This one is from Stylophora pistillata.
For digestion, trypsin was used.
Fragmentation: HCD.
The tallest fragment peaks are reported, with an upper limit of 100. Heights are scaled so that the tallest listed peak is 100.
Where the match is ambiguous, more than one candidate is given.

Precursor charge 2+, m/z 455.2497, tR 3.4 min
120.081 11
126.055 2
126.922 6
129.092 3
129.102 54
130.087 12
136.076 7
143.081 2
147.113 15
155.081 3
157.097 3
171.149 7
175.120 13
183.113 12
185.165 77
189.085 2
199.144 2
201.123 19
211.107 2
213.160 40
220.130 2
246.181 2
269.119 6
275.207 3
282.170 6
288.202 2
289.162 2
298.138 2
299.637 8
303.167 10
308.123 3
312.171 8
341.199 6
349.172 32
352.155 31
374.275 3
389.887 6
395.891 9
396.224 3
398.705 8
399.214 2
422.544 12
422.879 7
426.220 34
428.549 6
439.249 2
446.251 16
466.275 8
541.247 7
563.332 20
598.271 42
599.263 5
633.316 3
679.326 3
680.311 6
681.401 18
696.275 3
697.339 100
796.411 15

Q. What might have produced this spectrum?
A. {"IVVGDHNR": "firm"}

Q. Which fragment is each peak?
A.
  697.339 y6
  185.165 a2
  129.102 internal VG-28
  598.271 y5
  213.160 b2
  426.220 y3
  349.172 y6^2
  446.251 precursor-18^2
  796.411 y7
  175.120 y1
  299.637 y5^2
  398.705 y7^2
  171.149 internal VV-28
  541.247 y4
  680.311 y6-17
  679.326 y6-18
  157.097 internal VG
  289.162 y2
  199.144 internal VV

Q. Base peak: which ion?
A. Peak at m/z 697.339, assigned y6: the last 6 residues (VGDHNR), charge 1+.

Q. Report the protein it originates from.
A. Ferrochelatase, mitochondrial (fech, A0A2B4SIC5), residues 393 to 400.

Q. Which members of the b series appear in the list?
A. b2.